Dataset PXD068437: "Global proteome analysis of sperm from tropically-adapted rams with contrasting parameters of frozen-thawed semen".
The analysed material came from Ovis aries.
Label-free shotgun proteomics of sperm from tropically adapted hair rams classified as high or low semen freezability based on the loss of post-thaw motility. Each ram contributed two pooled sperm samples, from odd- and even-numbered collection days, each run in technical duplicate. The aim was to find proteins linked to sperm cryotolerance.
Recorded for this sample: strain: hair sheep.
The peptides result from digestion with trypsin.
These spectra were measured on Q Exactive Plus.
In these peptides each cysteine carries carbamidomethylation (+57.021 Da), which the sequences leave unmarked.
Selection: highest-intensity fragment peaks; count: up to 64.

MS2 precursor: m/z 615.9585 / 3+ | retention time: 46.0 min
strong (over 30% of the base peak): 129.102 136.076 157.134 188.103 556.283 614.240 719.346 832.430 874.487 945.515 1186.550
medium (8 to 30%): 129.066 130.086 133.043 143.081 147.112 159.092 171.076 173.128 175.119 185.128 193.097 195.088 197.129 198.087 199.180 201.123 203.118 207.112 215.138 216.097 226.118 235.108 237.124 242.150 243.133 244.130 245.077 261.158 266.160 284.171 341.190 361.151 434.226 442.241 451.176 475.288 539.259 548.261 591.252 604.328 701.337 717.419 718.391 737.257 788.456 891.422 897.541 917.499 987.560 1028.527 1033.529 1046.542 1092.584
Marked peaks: y1 = 147.112, y2 = 284.171, y3 = 341.190, y4 = 442.241, y5 = 556.283, y6 = 719.346, y7 = 832.430, y8 = 945.515, y9 = 1092.584, b2 = 216.097, y1-H2O = 129.102, y1-NH3 = 130.086, y2-H2O = 266.160, y5-NH3 = 539.259, y6-H2O = 701.337, b2-H2O = 198.087, b3-H2O = 361.151, b7-NH3 = 737.257, a2 = 188.103, immonium C(cam) = 133.043, immonium Y = 136.076
Assignment: NTYGTGCFLLYNTGHK
Match confidence: 99%
Modified residues: only the fixed ones | Error: +1.1 ppm | Share of listed intensity explained: 43% | Bonds covered: 10 of 15 | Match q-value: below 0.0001 | Protein: Glycerol kinase 2 (GK2, A0AC11B6S9) | Position in protein: 277-292 | Neutral mass: 1844.854 Da